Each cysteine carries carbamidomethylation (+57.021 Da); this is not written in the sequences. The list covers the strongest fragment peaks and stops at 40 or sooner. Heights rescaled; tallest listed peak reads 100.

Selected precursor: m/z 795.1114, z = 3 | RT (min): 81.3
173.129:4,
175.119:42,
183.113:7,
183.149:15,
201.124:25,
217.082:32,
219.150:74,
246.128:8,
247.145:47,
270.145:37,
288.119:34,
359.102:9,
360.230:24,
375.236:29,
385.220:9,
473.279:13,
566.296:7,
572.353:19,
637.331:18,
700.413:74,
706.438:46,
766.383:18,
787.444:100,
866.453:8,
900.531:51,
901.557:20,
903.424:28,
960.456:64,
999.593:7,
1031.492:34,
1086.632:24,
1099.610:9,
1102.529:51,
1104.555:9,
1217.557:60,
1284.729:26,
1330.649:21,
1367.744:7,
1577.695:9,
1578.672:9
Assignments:
| m/z | ion |
|---|---|
| 175.119 | y1 +R |
| 473.279 | y4 +ANL |
| 572.353 | y5 +V |
| 700.413 | y7 +GA |
| 787.444 | y8 +S |
| 900.531 | y9 +L |
| 999.593 | y10 +V |
| 1086.632 | y11 +S |
| 1284.729 | y13 +PT |
| 247.145 | b2 +FV |
| 360.230 | b3 +L |
| 1099.610 | b9 |
| 385.220 | y3-NH3 |
| 219.150 | a2 |
| 173.129 | internal LS-CO |
| 183.113 | internal LS-H2O |
| 201.124 | internal LS |
Best hit: FVLLLQHTM(ox)PTSVLSGAVANLR [0.99]
Elemental formula: C107H179N29O30S
Theoretical neutral mass: 2382.3093 Da
Mass error: +1.3 ppm
Intensity explained: 49%
Bond coverage: 11 of 21
Measured neutral mass: 2382.312 Da
Probable co-eluting peptide: SSLSEAVESCIDAAGHEFDVTR (3+), giving y3 375.236, y5 637.331, y8 960.456, y9 1031.492, y10 1102.529, y11 1217.557, y12 1330.649

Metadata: The sample is from Arabidopsis thaliana. Recorded for this sample: strain: Col-0; material: roots; treatment: naphthyl acetic acid; dose: 5 µM; time: 3 days after treatment (17 days growth); medium: 0.3x Murashige and Skoog, 1% sucrose, liquid; extract: anti-GFP co-immunoprecipitation of crosslinked microsomes. The digesting enzyme was trypsin. Instrument used: Q Exactive.